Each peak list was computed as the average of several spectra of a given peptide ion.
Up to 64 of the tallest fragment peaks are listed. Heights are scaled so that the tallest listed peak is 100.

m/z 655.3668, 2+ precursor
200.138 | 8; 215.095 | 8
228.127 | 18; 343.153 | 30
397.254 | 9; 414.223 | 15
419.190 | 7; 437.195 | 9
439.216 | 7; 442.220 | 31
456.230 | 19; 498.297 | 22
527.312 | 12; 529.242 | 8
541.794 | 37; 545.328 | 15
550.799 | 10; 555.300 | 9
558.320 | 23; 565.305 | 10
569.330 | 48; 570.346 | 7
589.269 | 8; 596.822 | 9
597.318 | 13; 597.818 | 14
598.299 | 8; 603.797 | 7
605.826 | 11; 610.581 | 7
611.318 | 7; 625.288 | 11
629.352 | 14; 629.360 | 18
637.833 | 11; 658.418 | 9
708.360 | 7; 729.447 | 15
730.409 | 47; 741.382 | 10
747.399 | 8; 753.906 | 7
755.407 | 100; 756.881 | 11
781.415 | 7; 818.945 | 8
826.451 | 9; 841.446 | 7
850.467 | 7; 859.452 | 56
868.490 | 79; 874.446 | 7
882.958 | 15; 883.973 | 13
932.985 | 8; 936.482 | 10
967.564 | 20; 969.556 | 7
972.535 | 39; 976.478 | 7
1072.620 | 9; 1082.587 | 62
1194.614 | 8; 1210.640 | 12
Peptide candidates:
#1 VQDVLWATLHK 99%
PTMs: none; Chemical formula: C61H96N16O16; Calculated mass: 1308.7190 Da; Matched intensity: 53%; Cleavages seen: 8 of 10; Residues the ladder does not order: L9-K11
Identified fragments:
ion	m/z
a2	200.14
int DV	215.10
b2	228.13
b3	343.15
y3	397.25
a4	414.22
b4	442.22
y4	498.30
a5	527.31
y9++	541.79
b5	555.30
y5	569.33
y10-H2O++	596.82
y10-NH3++	597.32
y10-NH3++ iso1	597.82
y10++	605.83
b6	741.38
y6	755.41
y7-H2O	850.47
y7	868.49
y8	967.56
y9	1082.59
y10	1210.64

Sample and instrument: Organism: Zea mays. Ion dissociation was performed by CID.